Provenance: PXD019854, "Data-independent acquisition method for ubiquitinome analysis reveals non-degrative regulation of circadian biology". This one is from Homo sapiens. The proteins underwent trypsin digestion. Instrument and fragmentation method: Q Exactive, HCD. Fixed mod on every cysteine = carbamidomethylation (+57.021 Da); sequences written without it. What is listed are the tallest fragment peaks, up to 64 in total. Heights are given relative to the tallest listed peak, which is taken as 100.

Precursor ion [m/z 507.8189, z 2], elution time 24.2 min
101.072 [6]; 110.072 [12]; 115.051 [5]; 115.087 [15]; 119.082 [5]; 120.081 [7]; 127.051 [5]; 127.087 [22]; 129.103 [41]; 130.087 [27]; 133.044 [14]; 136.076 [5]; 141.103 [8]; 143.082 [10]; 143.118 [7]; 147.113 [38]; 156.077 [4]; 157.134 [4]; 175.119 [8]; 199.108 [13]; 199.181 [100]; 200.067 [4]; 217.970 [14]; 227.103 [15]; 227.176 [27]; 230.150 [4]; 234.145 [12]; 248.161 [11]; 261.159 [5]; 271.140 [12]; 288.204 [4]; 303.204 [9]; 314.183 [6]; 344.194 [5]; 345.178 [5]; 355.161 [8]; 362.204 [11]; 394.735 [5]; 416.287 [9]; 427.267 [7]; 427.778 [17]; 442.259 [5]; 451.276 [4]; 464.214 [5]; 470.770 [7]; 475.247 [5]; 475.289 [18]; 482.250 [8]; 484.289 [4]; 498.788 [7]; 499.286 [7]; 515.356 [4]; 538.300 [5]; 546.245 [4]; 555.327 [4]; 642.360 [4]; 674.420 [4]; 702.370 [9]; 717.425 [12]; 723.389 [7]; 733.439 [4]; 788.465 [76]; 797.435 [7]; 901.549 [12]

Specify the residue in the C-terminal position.
Lysine, K.

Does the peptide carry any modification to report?
Yes, specifically a diglycine remnant of ubiquitin on K4.

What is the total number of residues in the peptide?
8 residues.

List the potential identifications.
IIAK[GG]LQSK
P(correct): 99%

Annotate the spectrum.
{"y1": 147.11, "y2": 234.15, "y3": 362.20, "y4": 475.29, "y5": 717.43, "y6": 788.47, "y6++": 394.74, "y7": 901.55, "y7++": 451.28, "b2": 227.18, "y1-H2O": 129.10, "y1-NH3": 130.09, "y3-H2O": 344.19, "y3-NH3": 345.18, "a2": 199.18, "int AK[GG]": 314.18, "int IAK[GG]": 427.27, "int K[GG]LQ": 484.29, "int AK[GG]LQ": 555.33, "immonium Q": 101.07}